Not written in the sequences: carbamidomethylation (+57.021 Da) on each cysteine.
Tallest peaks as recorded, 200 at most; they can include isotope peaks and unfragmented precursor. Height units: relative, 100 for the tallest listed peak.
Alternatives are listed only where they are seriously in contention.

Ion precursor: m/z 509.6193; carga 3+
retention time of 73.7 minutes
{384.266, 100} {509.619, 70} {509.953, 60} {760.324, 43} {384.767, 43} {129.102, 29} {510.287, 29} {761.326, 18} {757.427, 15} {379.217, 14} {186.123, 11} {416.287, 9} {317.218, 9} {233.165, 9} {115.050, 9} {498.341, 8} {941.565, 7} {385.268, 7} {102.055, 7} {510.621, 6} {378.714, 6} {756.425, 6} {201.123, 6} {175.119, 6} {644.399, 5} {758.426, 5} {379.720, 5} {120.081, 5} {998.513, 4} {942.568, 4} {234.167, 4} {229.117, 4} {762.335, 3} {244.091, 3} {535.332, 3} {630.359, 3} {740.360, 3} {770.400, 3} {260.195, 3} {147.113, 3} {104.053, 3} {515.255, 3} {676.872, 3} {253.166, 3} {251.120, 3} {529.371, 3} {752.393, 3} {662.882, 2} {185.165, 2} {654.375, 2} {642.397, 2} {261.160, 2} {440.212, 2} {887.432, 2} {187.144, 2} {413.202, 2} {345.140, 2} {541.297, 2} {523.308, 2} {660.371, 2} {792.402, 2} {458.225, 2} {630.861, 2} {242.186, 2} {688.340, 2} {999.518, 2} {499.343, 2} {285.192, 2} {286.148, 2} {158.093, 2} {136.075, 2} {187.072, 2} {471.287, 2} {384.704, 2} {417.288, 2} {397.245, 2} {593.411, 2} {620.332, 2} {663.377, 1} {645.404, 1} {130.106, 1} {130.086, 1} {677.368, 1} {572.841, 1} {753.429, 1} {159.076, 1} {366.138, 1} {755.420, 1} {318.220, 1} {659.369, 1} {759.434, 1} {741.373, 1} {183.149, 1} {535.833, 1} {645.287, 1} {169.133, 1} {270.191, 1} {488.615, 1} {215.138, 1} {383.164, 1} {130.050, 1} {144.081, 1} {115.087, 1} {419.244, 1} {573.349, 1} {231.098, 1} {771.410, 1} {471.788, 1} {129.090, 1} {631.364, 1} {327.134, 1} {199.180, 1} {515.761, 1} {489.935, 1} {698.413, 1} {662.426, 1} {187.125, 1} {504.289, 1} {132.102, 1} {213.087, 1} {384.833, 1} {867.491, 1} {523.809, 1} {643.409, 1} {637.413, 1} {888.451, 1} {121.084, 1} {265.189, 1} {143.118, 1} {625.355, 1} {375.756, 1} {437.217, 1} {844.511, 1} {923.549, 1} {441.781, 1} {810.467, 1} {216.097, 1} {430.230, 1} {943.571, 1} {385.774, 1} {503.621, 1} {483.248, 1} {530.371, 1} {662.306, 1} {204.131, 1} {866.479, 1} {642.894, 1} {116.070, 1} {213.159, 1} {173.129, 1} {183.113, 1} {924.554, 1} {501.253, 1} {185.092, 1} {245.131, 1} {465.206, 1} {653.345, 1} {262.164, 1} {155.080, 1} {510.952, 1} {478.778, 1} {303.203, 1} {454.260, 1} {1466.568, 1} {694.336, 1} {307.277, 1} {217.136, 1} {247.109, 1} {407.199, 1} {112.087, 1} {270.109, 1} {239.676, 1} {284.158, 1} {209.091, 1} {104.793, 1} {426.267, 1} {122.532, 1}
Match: [Gln->pyro-Glu]-QRDVYDLRPLLR
Chance of being right: 99%
Modified residues: cyclisation to pyroglutamate on the N-terminus
Error: -0.3 ppm
Bond coverage: 8 of 11
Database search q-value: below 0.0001
Observed mass: 1525.836 Da
Order taken from the database: Q1-R2, L7-R8, P9-L10
Annotated peaks: 384.27 -> y6++, 509.62 -> parent+++, 509.95 -> parent+++ 13C, 760.32 -> b6, 384.77 -> y6++ 13C, 510.29 -> parent+++ 13C2, 761.33 -> b6 13C, 498.34 -> y4, 385.27 -> y6++ 13C2, 510.62 -> parent+++ 13C3, 201.12 -> internal DL-CO, 175.12 -> y1, 229.12 -> internal DL, 762.34 -> b6 13C2, 630.36 -> y10++, 515.26 -> b8++, 676.87 -> b11++, 523.31 -> y8++, 630.86 -> y10++ 13C, 499.34 -> y4 13C, 158.09 -> y1-NH3, 136.08 -> immonium Y, 620.33 -> b10++, 677.37 -> b11++ 13C, 572.84 -> y9++, 366.14 -> b3-NH3, 645.29 -> b5, 270.19 -> y2-H2O, 383.16 -> b3, 631.36 -> y10++ 13C2, 515.76 -> b8++ 13C, 523.81 -> y8++ 13C, 637.41 -> y5-NH3, 375.76 -> y6-NH3++, 441.78 -> y7++, 503.62 -> parent-H2O+++, 465.21 -> b4-NH3, 112.09 -> immonium R-NH3
Probable co-eluting peptide: GGETLKPSIDLVGKI (3+), giving 115.05 -> b2, 132.10 -> y1, 244.09 -> b3, 260.20 -> y2, 317.22 -> y3, 345.14 -> b4, 416.29 -> y4, 458.23 -> b5, 529.37 -> y5, 644.40 -> y6, 770.40 -> b8, 844.51 -> y8, 941.57 -> y9, 998.51 -> b10

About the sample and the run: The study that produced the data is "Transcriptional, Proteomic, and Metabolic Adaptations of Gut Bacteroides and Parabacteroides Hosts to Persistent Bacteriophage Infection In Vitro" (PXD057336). Peptides were generated by digestion with trypsin. Tandem mass spectra were obtained on Orbitrap Exploris 480 by means of HCD fragmentation.